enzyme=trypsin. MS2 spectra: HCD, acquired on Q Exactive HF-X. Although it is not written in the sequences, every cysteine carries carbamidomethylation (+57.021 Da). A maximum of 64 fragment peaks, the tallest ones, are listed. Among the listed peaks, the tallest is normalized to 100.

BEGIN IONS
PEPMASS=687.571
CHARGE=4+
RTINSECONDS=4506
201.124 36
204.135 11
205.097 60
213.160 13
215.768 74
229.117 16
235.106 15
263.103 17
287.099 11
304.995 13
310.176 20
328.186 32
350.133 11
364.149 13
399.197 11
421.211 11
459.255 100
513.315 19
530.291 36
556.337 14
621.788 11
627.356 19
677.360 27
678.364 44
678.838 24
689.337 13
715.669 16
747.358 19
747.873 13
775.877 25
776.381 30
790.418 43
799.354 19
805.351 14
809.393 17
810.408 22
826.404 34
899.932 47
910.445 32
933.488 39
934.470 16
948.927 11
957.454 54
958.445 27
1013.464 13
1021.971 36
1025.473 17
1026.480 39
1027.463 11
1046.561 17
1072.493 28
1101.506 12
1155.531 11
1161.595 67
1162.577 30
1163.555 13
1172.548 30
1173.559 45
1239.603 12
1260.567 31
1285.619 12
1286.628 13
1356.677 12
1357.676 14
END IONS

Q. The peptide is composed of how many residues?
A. It contains 24 residues.

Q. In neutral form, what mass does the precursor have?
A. The calculation (m/z − 1.00728) × 4 returns 2746.255 Da.

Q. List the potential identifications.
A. FGLDGNTEDFTGHALALYRDDEYK
Estimated confidence: firm

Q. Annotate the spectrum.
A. 205.10 = b(2) | 957.45 = y(16)++ | 899.93 = y(15)++ | 1021.97 = y(17)++ | 826.40 = y(14)++ | 776.38 = y(13)++ isotope | 1172.55 = y(9) | 1072.49 = y(18)++ | 775.88 = y(13)++ | 678.84 = y(11)++ | 310.18 = y(2) | 747.36 = y(12)++ | 1357.68 = y(11) isotope | 1286.63 = y(10) isotope | 1013.46 = y(17)-NH3++ | 364.15 = int. DFT | 1356.68 = y(11) | 1101.51 = y(8) | 1285.62 = y(10) | 421.21 = y(3)-H2O | 287.10 = int. DGN | 948.93 = y(16)-NH3++ | 1155.53 = y(9)-NH3